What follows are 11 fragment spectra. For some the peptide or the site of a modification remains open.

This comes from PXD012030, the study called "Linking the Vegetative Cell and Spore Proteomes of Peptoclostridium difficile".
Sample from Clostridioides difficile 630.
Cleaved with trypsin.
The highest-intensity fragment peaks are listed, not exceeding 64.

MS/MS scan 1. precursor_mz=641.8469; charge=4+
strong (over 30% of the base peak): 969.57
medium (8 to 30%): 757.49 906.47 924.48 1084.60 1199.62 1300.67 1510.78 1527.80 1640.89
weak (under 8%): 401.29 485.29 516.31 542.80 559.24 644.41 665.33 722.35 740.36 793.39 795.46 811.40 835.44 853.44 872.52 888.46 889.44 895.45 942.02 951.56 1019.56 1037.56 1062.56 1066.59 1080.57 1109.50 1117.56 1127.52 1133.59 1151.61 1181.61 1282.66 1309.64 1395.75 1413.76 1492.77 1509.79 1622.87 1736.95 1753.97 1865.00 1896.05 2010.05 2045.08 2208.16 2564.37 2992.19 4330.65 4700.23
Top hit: ALATYYQLINLTDDPDLKDILR
Est. probability: 99%
Fragment annotation: 401.29 [y(3)], 516.31 [y(4)], 644.41 [y(5)], 757.49 [y(6)], 872.52 [y(7)], 969.57 [y(8)], 485.29 [y(8)^2], 1084.60 [y(9)], 542.80 [y(9)^2], 1199.62 [y(10)], 1300.67 [y(11)], 1413.76 [y(12)], 1527.80 [y(13)], 1640.89 [y(14)], 1753.97 [y(15)], 2045.08 [y(17)], 2208.16 [y(18)], 811.40 [b(7)], 924.48 [b(8)], 1037.56 [b(9)], 1151.61 [b(10)], 951.56 [y(8)-H2O], 1066.59 [y(9)-H2O], 1181.61 [y(10)-H2O], 1282.66 [y(11)-H2O], 1395.75 [y(12)-H2O], 1509.79 [y(13)-H2O], 1510.78 [y(13)-NH3], 1622.87 [y(14)-H2O], 1736.95 [y(15)-NH3], 1865.00 [y(16)-NH3], 665.33 [b(6)-H2O], 793.39 [b(7)-H2O], 906.47 [b(8)-H2O], 1019.56 [b(9)-H2O], 1133.59 [b(10)-H2O], 2564.37 [precursor]

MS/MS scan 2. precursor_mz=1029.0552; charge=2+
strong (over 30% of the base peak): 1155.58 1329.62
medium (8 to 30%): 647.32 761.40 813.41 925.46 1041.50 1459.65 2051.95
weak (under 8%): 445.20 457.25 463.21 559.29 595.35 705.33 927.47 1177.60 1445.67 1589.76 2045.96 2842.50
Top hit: LTLVSSTSIVEGGAHDVMLK
Est. probability: 60%
Fragment annotation: 813.41 [y(7)], 927.47 [y(9)], 1155.58 [y(11)]

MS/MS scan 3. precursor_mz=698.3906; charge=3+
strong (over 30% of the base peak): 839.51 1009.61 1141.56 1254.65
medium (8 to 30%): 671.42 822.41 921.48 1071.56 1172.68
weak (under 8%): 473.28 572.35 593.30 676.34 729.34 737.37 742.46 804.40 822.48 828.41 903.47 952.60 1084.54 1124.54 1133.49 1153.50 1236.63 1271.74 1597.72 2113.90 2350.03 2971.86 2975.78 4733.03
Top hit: HVENITQVYGLPAVVAINR
Est. probability: 99%
Fragment annotation: 473.28 [y(4)], 572.35 [y(5)], 671.42 [y(6)], 742.46 [y(7)], 839.51 [y(8)], 952.60 [y(9)], 1009.61 [y(10)], 1172.68 [y(11)], 1271.74 [y(12)], 593.30 [b(5)], 822.41 [b(7)], 921.48 [b(8)], 1084.54 [b(9)], 1141.56 [b(10)], 1254.65 [b(11)], 822.48 [y(8)-NH3], 804.40 [b(7)-H2O], 903.47 [b(8)-H2O], 1124.54 [b(10)-NH3], 1236.63 [b(11)-H2O]

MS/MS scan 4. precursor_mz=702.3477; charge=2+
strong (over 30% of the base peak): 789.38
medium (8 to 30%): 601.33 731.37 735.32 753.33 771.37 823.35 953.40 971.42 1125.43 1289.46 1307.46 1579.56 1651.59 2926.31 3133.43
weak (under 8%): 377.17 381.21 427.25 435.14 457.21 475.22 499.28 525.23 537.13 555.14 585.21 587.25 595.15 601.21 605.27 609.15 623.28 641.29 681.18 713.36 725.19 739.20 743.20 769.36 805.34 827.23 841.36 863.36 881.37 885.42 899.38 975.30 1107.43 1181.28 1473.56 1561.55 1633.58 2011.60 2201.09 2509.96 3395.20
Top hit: no peptide assigned

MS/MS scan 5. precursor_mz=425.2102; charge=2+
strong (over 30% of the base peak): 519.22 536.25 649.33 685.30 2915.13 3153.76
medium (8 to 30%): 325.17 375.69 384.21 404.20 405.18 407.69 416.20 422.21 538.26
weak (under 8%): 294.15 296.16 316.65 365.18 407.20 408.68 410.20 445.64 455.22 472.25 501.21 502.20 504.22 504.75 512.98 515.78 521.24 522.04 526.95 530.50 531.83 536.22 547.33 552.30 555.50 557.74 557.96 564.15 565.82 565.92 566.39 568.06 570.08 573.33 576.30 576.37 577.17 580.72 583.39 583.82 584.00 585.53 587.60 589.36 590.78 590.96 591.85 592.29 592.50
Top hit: EALNQM[+15.9949]K
Est. probability: 90%
Fragment annotation: 294.15 [y(2)], 422.21 [y(3)], 536.25 [y(4)], 649.33 [y(5)], 325.17 [y(5)^2], 404.20 [y(3)-H2O], 405.18 [y(3)-NH3], 472.25 [y(4)-CH4SO], 519.22 [y(4)-NH3], 296.16 [b(3)-H2O], 410.20 [b(4)-H2O], 538.26 [b(5)-H2O], 685.30 [b(6)-H2O], 416.20 [precursor-H2O^2]

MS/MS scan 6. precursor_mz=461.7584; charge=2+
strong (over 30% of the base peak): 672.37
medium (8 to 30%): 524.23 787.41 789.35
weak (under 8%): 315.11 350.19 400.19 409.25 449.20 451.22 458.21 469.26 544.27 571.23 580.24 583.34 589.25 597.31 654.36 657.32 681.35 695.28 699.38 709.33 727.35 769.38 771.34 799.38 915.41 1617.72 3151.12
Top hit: no reliable match

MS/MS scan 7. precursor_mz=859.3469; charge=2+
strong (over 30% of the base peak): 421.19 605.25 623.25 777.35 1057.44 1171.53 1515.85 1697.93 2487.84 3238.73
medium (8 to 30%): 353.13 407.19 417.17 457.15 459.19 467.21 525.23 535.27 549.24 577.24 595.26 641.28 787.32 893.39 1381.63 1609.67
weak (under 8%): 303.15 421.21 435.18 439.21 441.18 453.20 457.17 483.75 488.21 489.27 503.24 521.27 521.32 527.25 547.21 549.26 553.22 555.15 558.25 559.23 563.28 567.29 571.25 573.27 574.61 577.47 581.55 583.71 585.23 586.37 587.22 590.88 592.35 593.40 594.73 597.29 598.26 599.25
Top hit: no confident match

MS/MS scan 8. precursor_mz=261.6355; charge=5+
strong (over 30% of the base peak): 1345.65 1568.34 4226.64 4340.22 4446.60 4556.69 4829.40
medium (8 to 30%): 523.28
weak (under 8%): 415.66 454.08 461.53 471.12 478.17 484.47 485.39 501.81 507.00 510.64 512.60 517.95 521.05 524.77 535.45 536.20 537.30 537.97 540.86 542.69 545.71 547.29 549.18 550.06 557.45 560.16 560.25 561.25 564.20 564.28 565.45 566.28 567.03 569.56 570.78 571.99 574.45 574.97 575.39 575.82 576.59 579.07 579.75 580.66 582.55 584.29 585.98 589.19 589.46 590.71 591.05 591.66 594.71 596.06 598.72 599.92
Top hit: not identified

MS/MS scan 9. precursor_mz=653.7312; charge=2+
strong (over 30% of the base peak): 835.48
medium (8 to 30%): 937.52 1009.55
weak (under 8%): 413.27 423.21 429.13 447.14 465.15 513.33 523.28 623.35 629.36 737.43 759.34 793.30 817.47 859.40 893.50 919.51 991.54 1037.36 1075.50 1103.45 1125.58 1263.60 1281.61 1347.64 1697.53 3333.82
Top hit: unassigned

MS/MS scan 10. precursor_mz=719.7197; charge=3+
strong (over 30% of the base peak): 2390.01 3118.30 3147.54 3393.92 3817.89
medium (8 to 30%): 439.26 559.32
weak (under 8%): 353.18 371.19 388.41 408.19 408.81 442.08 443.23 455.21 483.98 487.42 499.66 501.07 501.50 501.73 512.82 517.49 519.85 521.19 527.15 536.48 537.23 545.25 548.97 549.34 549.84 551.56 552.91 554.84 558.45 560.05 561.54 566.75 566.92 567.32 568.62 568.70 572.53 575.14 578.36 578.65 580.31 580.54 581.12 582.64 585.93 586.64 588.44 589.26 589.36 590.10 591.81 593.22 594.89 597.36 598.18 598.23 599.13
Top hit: none found

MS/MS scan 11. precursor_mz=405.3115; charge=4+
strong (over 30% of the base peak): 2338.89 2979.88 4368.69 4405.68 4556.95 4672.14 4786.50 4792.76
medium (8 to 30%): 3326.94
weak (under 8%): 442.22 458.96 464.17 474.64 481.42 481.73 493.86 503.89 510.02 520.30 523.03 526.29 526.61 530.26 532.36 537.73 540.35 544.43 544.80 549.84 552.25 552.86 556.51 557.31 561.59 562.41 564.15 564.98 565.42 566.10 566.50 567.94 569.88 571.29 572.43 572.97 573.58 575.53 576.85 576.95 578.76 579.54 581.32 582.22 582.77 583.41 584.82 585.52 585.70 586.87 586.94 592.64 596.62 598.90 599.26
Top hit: unknown